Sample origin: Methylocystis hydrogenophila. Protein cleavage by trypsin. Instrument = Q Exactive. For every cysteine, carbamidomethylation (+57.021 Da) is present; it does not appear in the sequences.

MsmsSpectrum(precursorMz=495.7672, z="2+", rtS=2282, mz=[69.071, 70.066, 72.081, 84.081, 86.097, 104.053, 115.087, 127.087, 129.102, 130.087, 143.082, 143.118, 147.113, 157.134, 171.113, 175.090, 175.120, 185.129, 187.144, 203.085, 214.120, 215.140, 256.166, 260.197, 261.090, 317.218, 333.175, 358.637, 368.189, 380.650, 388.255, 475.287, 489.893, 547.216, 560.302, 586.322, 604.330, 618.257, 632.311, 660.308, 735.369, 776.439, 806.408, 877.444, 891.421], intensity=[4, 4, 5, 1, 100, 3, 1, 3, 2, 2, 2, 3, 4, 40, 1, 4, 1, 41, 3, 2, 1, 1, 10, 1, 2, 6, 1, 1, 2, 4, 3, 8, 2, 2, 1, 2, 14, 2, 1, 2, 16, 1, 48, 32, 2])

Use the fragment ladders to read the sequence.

Precursor record: m/z 495.7672 | charge 2+ | neutral mass 989.520 Da.

Series: y; read from: C-terminus; start: water plus a proton (19.018):
y1 147.113: +128.095 = K
y2 260.197: +113.084 = L/I
y3 317.218: +57.021 = G
y4 388.255: +71.037 = A
y5 475.287: +87.032 = S
y6 604.330: +129.043 = E
y7 735.369: +131.039 = M
y8 806.408: +71.039 = A
y9 877.444: +71.036 = A
End of the y ladder to MH+: 113.08 = L/I

Reading the b ions from the N-terminus, with a proton (1.007) as the start:
b2 185.129: +184.122 = tentatively A + L/I, order unknown
b3 256.166: +71.037 = A

The sequence assigned to this spectrum is IAAMESAGIK, and its computed mass is 989.522 Da. The mass differences alone cannot distinguish L from I.

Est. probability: 99%
Annotated peaks:
immonium K-NH3: 84.081
immonium L/I: 86.097
immonium M: 104.053
internal AA-CO: 115.087
y1-H2O: 129.102
y1-NH3: 130.087
internal AA: 143.082
internal GI-CO: 143.118
y1: 147.113
a2: 157.134
internal GI: 171.113
internal AM-CO: 175.090
b2: 185.129
internal AM: 203.085
b3: 256.166
y2: 260.197
internal ME: 261.090
y3: 317.218
y7²⁺: 368.189
y4: 388.255
y5: 475.287
y6-H2O: 586.322
y6: 604.330
y7: 735.369
y8: 806.408
y9: 877.444